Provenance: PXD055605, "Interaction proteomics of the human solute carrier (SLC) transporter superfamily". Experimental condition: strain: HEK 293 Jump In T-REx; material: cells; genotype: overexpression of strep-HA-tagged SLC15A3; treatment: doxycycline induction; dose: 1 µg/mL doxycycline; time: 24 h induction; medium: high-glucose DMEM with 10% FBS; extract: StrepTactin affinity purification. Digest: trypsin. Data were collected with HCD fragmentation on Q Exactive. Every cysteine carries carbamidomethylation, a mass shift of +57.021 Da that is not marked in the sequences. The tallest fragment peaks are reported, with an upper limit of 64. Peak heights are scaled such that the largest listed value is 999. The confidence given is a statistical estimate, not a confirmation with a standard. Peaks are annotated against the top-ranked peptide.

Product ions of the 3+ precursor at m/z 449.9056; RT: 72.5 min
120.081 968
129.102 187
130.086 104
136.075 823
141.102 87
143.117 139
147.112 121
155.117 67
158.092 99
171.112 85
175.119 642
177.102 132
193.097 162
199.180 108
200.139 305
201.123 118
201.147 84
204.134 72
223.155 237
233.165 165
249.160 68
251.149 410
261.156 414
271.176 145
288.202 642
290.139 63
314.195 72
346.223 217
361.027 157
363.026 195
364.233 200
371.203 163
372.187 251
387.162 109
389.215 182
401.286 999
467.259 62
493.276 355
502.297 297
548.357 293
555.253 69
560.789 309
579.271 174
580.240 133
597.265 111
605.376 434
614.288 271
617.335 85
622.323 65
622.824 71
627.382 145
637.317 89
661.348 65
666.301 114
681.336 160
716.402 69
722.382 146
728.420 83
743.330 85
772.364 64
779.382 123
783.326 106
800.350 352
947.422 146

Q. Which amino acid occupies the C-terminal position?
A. R, arginine.

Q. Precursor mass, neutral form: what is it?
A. It comes to 1346.695 Da, via (m/z − 1.00728) × 3.

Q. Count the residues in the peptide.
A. Residue count: 11.

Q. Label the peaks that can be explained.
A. imm. F 120.081 | y1-NH3 158.092 | y1 175.119 | a2 200.139 | y3(2+) 201.147 | y2-NH3 271.176 | y2 288.202 | internal RDD 387.162 | y3 401.286 | y4 548.357 | y9(2+) 560.789 | b5-NH3 597.265 | y5 605.376 | b5 614.288 | y10(2+) 617.335 | y6-H2O 716.402 | b6 743.330 | b7-NH3 783.326 | b7 800.350 | b8 947.422

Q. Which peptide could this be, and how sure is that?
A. NIRDDEGFIIR 0.99

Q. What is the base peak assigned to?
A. At m/z 401.286: y3, corresponding to the last 3 residues (IIR), charge 1+.

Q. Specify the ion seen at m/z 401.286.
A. For m/z 401.286, the assignment is y3: the last 3 residues (IIR), charge 1+.

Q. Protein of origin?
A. Unconventional myosin-VI (MYO6, Q9UM54), residues 570 to 580.

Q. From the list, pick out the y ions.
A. y1, y2, y3, y4, y5, y9 and y10.